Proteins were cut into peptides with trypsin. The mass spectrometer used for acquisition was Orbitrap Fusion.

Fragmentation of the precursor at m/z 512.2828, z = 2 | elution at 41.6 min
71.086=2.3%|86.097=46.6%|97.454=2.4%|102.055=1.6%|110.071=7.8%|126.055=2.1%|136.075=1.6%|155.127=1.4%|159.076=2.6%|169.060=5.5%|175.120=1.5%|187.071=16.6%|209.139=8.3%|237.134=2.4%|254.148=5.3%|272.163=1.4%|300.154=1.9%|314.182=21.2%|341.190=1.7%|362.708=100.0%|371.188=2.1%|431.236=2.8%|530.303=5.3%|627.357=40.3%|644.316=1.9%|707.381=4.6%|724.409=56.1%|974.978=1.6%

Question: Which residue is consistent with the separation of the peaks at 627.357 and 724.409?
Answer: Gap of 97.052 observed, consistent with residue mass 97.053 for proline (P).

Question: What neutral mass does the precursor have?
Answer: Computed: 1022.551 Da. Method: (m/z − 1.00728) × 2.

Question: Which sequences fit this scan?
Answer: EGIPPVQQR - 0.99

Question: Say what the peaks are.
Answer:
mz,ion
86.097,L/I immonium
102.055,a1
159.076,a2
169.060,b2-H2O
175.120,y1
187.071,b2
272.163,a3
300.154,b3
314.182,y5++
362.708,y6++
431.236,y3
530.303,y4
627.357,y5
707.381,y6-NH3
724.409,y6

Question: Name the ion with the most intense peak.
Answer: The signal at m/z 362.708 is annotated y6++: the last 6 residues (PPVQQR), charge 2+.

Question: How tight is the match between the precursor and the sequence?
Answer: The calculated m/z equals 512.2827; accordingly, the error equals +0.2 ppm.